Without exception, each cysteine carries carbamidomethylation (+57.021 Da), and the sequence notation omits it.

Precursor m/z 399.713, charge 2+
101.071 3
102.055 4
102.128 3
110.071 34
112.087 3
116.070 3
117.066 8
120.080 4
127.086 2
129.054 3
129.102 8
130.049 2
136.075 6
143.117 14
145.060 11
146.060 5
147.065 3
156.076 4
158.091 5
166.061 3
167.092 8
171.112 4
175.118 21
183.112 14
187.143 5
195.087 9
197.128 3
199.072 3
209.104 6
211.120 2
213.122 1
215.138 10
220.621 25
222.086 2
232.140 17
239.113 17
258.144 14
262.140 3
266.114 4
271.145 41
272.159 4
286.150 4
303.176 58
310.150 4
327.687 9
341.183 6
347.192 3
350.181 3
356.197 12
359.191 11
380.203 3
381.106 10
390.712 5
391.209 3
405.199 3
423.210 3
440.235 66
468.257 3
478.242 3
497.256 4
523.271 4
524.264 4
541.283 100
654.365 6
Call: SGITHAGR [near certain]
Modifications: none; Elemental formula: C32H55N13O11; Calculated monoisotopic mass: 797.4144 Da; Matched intensity: 81%; Bond coverage: 7 of 7; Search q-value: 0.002; Species: Homo sapiens; Peptide ends: one end was not made by the enzyme; Order taken from the database: none
Assigned peaks:
110.071  imm H
112.087  imm R-NH3
117.066  a2
143.117  GI-CO internal
145.060  b2
158.091  y1-NH3
171.112  GI internal
175.118  y1
187.143  IT-CO internal
197.128  IT-H2O internal
209.104  HA internal
211.120  TH-CO internal
215.138  IT internal
220.621  y4²⁺
232.140  y2
239.113  TH internal
258.144  b3
262.140  y5-H2O²⁺
271.145  y5²⁺
272.159  GIT internal
286.150  y3-NH3
303.176  y3
310.150  THA internal
327.687  y6²⁺
341.183  b4-H2O
347.192  y7-H2O²⁺
356.197  y7²⁺
359.191  b4
390.712  precursor-H2O²⁺
423.210  y4-NH3
440.235  y4
478.242  b5-H2O
523.271  y5-H2O
541.283  y5
654.365  y6

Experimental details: In terms of species, the sample is from Homo sapiens. The study evaluates tape stripping of the stratum corneum as a non-invasive way to profile the skin proteome in actinic keratosis. Tape strips from lesional and normal skin of five patients were analysed by label-free LC-MS/MS, each in two technical replicate injections. Tape-stripped stratum corneum; RapiGest extraction with sonication and heating, TCEP reduction, iodoacetamide alkylation, trypsin digestion, Oasis HLB desalting; label-free LC-MS/MS on Q Exactive. Recorded for this sample: material: tape-stripped skin stratum corneum; clinical group: normal skin. Cleavage enzyme: trypsin. The spectra come from Q Exactive, and fragmentation was by HCD.